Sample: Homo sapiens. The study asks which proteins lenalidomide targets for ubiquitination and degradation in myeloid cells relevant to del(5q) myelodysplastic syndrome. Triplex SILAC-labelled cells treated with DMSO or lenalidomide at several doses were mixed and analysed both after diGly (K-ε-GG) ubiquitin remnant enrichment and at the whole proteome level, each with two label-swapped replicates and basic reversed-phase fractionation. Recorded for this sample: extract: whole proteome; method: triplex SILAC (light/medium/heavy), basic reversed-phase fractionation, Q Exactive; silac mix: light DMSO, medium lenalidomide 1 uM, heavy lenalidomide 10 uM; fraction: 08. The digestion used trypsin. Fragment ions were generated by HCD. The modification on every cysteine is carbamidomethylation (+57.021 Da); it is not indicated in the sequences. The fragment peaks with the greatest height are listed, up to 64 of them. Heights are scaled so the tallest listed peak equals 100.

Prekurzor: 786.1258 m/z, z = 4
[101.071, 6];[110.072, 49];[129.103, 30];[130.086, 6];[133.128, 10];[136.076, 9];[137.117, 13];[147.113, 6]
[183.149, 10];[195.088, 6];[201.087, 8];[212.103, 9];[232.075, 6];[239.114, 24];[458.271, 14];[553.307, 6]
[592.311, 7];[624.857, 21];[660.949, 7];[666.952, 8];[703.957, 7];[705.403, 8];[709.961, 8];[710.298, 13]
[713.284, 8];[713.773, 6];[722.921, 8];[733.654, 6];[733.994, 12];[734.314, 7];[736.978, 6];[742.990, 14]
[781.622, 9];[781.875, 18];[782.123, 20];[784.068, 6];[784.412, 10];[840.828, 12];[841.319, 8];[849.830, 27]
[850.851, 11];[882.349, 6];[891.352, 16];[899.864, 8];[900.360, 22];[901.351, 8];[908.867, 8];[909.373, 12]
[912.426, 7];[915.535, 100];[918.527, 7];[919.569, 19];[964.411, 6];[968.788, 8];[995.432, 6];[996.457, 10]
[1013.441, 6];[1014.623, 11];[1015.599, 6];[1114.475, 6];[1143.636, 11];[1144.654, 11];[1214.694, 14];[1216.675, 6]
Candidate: HTGNGATCLTHCDGTDTKAEVPLIMNSIK
Match probability: 90%
Other contenders: nothing close
Mods: only the fixed ones; Molecular formula: C129H213N39O46S3; Calculated monoisotopic mass: 3140.4689 Da; Species: Homo sapiens; Measured neutral mass: 3140.474 Da; Stretches of unproven order: H1-T2, G3-T10, H11-D13, G14-D16, P22-L23, M25-I28
Annotated peaks: y8 (915.535), H immonium (110.072), y1-H2O (129.103), b16^2 (849.830), b2 (239.114), b17^2 (900.360), precursor-NH3^4+i (782.123), precursor-NH3^4 (781.875), b17-H2O^2 (891.352), y8^2 (458.271), y11 (1214.694), b21^3 (742.990), b20^3+i (710.298), b16-H2O^2 (840.828), y10 (1143.636), precursor-H2O^4 (781.622), b20^3 (709.961), b13^2 (713.284), b19^3 (666.952), b16-NH3^2 (841.319), y6 (705.403), internal AE (201.087), y5 (592.311), y1 (147.113), b18^2 (964.411), b10 (1013.441), b10-H2O (995.432), y1-NH3 (130.086)